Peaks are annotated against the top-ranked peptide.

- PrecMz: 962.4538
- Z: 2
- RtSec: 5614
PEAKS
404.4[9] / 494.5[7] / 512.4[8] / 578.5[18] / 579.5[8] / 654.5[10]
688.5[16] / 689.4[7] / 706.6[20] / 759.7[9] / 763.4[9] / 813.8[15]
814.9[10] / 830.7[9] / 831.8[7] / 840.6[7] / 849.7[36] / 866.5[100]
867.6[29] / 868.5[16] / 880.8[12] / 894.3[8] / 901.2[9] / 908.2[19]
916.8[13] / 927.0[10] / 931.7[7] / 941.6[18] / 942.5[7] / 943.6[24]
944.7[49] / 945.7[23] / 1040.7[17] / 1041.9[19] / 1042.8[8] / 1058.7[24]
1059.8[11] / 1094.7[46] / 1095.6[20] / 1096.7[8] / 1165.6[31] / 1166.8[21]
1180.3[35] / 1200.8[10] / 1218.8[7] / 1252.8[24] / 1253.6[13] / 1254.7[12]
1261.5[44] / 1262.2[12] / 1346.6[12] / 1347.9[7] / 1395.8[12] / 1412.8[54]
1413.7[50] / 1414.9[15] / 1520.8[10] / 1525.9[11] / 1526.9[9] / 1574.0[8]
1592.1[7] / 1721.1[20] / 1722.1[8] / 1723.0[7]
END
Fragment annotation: 866.5 y7+, 1412.8 y12+, 1413.7 y12+ iso1, 1094.7 y9+, 849.7 y15++, 1165.6 y10+, 867.6 y7+ iso1, 1252.8 y11+, 1058.7 b10+, 1166.8 y10+ iso1, 706.6 y6+, 1721.1 b15+, 1095.6 y9+ iso1, 941.6 b9-H2O+, 578.5 y5+, 1040.7 b10-H2O+, 688.5 y6-H2O+, 1253.6 y11+ iso1, 1395.8 y12-NH3+, 1525.9 y13+, 1059.8 b10+ iso1, 1200.8 b11-H2O+, 1520.8 b13+, 654.5 b6-H2O+, 763.4 y13++, 404.4 y4+, 1526.9 y13+ iso1, 759.7 b7+, 830.7 b8+, 579.5 y5+ iso1, 1722.1 b15+ iso1, 512.4 b5+, 1592.1 b14+, 1218.8 b11+, 840.6 y15-H2O++, 931.7 a9+, 942.5 b9-H2O+ iso1, 494.5 b5-H2O+
Proposed peptide: LLATLC(cam)SAEVC(cam)QC(pam)AEGK
Assignment confidence: high, 90%
Not ruled out: none
Modified residues: carbamidomethylation on C6, carbamidomethylation on C11 and propionamide on C13
Elemental formula: C78H134N22O28S3
Calculated monoisotopic mass: 1922.8900 Da
Mass error: +1.6 ppm
Matched intensity: 64%
Observed mass: 1922.893 Da

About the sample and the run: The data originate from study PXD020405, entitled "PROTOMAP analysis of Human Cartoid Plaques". Source species: Homo sapiens. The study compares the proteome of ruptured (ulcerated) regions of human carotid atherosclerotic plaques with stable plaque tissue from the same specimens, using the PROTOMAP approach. Recorded for this sample: material: carotid atherosclerotic plaque tissue; clinical group: carotid atherosclerosis; method: SDS-PAGE in-gel tryptic digest, label-free LC-MS/MS; fraction: gel band 16. Digest: trypsin. These are CID spectra. Fragment masses are of low resolution, good to about 0.5 m/z.